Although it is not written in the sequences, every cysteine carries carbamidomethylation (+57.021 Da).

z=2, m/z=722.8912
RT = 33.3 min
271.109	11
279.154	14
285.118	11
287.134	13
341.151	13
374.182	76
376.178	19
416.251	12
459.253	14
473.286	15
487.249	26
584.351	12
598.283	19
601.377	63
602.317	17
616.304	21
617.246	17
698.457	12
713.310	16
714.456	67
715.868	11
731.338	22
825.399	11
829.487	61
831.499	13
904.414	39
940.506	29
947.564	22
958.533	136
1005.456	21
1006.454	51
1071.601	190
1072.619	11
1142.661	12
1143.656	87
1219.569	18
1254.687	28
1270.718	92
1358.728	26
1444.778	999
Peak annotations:
473.286: y4
601.377: y5
714.456: y6
829.487: y7
958.533: y8
1071.601: y9
1142.661: y10
1270.718: y11
487.249: b5
616.304: b6
584.351: y5-NH3
940.506: y8-H2O
285.118: b3-H2O
598.283: b6-H2O
713.310: b7-H2O
459.253: a5
1444.778: parent
287.134: internal-SQA
Interpretation: SSQALEDLKVQAR (prob. 0.99)
Mods: none | Calculated mass: 1443.7682 Da | Precursor mass error: -0.2 ppm | Intensity explained: 76% | Bond coverage: 8 of 12 | Protein match: Thrombospondin type 3 repeat-containing protein (SAMN05444388_109118, A0A1M5S404) | Termini: one end was not made by the enzyme | Order not shown by the fragments: V10-R13

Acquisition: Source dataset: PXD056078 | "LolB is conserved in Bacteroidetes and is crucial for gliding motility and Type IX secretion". The material is from Flavobacterium johnsoniae. The enzyme used for digestion was trypsin. Data acquired on timsTOF Pro.